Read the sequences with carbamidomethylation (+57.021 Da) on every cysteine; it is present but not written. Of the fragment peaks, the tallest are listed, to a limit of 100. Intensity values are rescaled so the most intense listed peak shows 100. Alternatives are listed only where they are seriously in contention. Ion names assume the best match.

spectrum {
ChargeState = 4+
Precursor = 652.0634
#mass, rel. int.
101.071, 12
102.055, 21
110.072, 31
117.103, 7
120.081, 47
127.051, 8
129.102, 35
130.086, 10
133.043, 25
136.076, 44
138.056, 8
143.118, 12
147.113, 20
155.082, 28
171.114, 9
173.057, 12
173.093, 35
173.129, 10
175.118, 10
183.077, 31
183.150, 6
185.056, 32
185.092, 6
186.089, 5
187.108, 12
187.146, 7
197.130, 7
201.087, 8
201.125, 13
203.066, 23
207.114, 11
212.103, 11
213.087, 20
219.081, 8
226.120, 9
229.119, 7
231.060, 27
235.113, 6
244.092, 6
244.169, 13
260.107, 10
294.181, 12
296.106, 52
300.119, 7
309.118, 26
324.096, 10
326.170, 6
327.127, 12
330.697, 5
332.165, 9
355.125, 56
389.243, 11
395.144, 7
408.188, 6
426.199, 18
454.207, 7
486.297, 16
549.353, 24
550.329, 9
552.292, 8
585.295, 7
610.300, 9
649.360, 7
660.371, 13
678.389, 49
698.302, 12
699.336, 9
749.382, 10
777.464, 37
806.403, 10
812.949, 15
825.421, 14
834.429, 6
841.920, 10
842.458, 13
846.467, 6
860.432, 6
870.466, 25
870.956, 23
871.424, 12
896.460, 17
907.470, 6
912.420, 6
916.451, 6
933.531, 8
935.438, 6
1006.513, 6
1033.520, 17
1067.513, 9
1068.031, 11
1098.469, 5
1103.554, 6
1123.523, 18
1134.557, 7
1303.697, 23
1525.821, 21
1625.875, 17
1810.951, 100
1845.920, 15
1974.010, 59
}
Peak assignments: 147.113 y1 +K, 549.353 y4 +FVR, 678.389 y5 +E, 777.464 y6 +V, 1525.821 y13, 812.949 y14 2+ +V, 870.466 y15 2+ +D, 1810.951 y16 +A, 1974.010 y17 +Y, 1067.513 y18 2+ +C, 201.087 b2 +EA, 129.102 y1-H2O, 130.086 y1-NH3, 330.697 y5-H2O 2+, 183.077 b2-H2O, 355.125 b4-H2O, 102.055 a1, 173.093 a2, 244.092 int. AGD, 120.081 immonium F, 133.043 immonium C(cam), 136.076 immonium Y
Candidates, best first:
* EAGDVCYADVYRDGTGVVEFVRK, near certain
Molecular formula: C113H173N31O38S
Theoretical neutral mass: 2604.2279 Da
Backbone bonds with an ion: 11 of 22
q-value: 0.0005
Measured neutral mass: 2604.224 Da

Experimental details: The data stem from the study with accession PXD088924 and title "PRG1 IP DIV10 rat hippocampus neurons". The biological material was derived from Rattus norvegicus. Digestion: trypsin. Spectra from Q Exactive HF-X. Peaks come from MaxQuant's processed lists, in which most multiply charged fragments are given as 1+.